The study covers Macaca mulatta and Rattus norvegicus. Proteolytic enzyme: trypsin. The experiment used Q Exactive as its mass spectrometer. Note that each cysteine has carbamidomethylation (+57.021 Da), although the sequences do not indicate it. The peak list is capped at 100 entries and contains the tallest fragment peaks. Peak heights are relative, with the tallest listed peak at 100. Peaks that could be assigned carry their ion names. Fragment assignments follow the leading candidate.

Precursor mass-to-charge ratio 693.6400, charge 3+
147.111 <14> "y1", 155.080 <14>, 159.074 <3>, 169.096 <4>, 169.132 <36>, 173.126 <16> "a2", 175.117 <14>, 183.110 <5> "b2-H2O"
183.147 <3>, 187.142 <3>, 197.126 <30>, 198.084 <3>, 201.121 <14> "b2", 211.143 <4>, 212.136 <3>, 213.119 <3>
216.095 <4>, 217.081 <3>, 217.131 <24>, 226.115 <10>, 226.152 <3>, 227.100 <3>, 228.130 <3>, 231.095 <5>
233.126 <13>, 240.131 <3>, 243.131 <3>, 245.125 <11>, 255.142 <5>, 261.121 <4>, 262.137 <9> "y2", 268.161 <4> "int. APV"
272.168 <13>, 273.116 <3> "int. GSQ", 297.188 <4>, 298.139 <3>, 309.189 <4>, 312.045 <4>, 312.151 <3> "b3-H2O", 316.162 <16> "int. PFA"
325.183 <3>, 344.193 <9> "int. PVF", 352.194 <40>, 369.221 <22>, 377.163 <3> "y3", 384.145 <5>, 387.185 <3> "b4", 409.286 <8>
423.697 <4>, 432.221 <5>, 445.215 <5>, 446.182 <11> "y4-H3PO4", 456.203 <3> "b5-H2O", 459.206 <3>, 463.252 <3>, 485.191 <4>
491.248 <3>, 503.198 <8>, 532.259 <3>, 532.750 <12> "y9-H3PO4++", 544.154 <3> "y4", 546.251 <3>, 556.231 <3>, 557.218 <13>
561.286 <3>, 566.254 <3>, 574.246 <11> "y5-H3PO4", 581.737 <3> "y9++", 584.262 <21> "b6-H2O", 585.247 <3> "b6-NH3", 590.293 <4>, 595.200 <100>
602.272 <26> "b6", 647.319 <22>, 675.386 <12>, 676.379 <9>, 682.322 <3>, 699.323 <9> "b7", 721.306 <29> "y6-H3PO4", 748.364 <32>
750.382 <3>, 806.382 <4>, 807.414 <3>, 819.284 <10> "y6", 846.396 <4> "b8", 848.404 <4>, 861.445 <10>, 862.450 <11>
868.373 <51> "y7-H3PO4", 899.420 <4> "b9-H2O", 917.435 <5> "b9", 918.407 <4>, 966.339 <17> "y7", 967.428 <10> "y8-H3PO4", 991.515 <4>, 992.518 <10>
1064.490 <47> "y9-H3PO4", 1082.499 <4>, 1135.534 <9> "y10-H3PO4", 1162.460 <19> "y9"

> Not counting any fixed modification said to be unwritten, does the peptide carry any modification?
Yes, phosphorylation on S15.

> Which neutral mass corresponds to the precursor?
The calculation (m/z − 1.00728) × 3 returns 2077.898 Da.

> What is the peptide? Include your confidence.
VTEGSQPFAPVFFQS(ph)DDK 0.99